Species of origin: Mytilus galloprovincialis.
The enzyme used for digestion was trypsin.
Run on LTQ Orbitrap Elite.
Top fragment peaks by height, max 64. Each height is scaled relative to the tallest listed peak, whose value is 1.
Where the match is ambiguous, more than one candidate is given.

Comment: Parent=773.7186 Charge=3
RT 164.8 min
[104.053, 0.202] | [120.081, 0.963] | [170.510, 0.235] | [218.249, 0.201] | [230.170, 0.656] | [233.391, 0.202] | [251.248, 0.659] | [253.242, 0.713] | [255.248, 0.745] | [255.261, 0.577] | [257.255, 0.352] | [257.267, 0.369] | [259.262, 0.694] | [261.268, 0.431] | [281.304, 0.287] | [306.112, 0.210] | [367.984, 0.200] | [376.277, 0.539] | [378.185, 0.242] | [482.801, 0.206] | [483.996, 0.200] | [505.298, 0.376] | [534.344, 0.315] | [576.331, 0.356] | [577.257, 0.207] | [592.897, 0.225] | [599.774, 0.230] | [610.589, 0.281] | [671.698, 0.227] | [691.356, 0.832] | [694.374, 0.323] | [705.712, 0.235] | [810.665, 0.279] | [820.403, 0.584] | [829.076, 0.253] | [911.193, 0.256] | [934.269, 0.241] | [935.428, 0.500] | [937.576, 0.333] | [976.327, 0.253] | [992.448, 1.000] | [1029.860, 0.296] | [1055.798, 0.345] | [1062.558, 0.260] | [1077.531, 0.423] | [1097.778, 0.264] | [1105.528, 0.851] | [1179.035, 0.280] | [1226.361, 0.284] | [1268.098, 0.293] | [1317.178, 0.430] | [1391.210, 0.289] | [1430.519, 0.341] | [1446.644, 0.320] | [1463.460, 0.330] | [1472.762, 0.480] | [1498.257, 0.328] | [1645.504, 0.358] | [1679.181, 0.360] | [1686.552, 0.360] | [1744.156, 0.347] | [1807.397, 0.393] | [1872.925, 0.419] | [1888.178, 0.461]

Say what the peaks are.
376.277 y1; 534.344 y3; 694.374 y4; 505.298 b2; 576.331 b3; 691.356 b4; 820.403 b5; 935.428 b6; 992.448 b7; 1105.528 b8; 104.053 immonium M; 120.081 immonium F; 230.170 whole tag

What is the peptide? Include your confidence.
(+229.16)-QFADEN(+0.98)GLMFLEC(+57.02)SAK(+229.16) 0.99